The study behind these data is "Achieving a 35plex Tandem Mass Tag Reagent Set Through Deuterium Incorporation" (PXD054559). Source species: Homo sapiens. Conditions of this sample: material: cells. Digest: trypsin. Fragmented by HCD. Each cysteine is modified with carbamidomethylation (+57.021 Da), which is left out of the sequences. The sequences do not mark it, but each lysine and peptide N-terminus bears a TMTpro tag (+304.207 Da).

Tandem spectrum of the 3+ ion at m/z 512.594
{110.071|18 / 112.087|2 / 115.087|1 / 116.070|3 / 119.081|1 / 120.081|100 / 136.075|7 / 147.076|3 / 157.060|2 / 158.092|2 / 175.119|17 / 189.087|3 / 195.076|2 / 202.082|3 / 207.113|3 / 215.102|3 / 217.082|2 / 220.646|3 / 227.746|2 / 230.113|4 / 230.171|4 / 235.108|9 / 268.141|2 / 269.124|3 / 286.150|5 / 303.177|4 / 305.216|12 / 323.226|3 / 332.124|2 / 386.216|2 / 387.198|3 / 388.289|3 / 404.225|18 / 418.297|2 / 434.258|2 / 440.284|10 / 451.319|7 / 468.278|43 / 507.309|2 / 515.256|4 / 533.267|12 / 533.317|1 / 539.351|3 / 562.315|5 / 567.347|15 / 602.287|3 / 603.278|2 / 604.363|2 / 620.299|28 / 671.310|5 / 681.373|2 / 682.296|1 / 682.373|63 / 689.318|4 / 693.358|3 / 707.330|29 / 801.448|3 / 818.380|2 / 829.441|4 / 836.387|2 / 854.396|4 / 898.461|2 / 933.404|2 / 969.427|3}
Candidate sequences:
1) YVDFSSETQR (prob. 99%)
Molecular formula: C61[13C]7H103N15[15N]2O23
Explained intensity: 82%
Cleavages seen: 9 of 9
Organism: Homo sapiens
Precursor neutral mass: 1534.760 Da
Peak labels: immonium F (120.081), b3 (682.373), b1 (468.278), y6 (707.330), y5 (620.299), y3 (404.225), y1 (175.119), b2 (567.347), y4 (533.267), whole tag (305.216), a1 (440.284), internal-FS (235.108), immonium Y (136.075), y2-NH3 (286.150), y6-H2O (689.318), y7 (854.396), b4 (829.441), y2 (303.177), internal-TQ (230.113), y4-H2O (515.256), a4 (801.448), internal-SE-CO (189.087), y5-H2O (602.287), a2 (539.351), internal-VD (215.102), y8 (969.427), internal-FS-CO (207.113), y3-NH3 (387.198), y1-NH3 (158.092), internal-SE (217.082), immonium R-NH3 (112.087), y7-H2O (836.387), y5-NH3 (603.278), b5-H2O (898.461), y3-H2O (386.216)